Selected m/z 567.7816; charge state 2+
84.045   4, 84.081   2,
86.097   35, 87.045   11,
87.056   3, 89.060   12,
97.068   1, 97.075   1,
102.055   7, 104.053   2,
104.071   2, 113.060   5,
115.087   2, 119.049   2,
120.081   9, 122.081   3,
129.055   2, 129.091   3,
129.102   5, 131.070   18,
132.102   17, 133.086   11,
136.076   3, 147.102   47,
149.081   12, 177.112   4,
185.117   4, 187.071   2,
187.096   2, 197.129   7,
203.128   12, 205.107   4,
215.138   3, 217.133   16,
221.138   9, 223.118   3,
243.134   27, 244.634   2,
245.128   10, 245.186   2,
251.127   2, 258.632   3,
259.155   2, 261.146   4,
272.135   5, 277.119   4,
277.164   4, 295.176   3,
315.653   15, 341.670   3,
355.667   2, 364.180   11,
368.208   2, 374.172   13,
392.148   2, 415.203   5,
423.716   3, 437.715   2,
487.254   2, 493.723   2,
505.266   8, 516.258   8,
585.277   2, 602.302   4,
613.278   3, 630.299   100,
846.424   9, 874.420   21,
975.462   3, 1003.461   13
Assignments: 132.102 = y1 | 261.146 = y2 | 505.266 = y4 | 272.135 = b2 | 516.258 = b4 | 258.632 = b4^2 | 630.299 = b5 | 315.653 = b5^2 | 364.180 = b6^2 | 874.420 = b7 | 437.715 = b7^2 | 1003.461 = b8 | 243.134 = y2-H2O | 487.254 = y4-H2O | 613.278 = b5-NH3 | 355.667 = b6-NH3^2 | 493.723 = b8-NH3^2 | 602.302 = a5 | 846.424 = a7 | 975.462 = a8 | 217.133 = int. PF-CO | 245.128 = int. PF | 277.119 = int. FE | 374.172 = int. PFE | 84.045 = E-H2O immonium | 86.097 = L/I immonium | 87.056 = N immonium | 102.055 = E immonium | 120.081 = F immonium
First choice: RDPFNPFEL
Conf.: 99%
Other possibilities: none
Calculated mass: 1133.5506 Da | Precursor error: -1.7 ppm | Share of listed intensity explained: 62% | Bond coverage: 6 of 8 | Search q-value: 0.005 | Source protein: Dipeptidyl peptidase 1 (CTSC, P53634) | Species: Homo sapiens | Precursor neutral mass: 1133.549 Da

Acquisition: Species sampled: Homo sapiens. Recorded for this sample: strain: HMy2.C1R transfected with HLA-B*40:02; material: B lymphoblastoid cells; extract: HLA class I-bound peptides (W6/32 immunoaffinity, acid elution). The analysis was done without digesting the sample with a protease. Instrument: Q Exactive (fragmentation by HCD).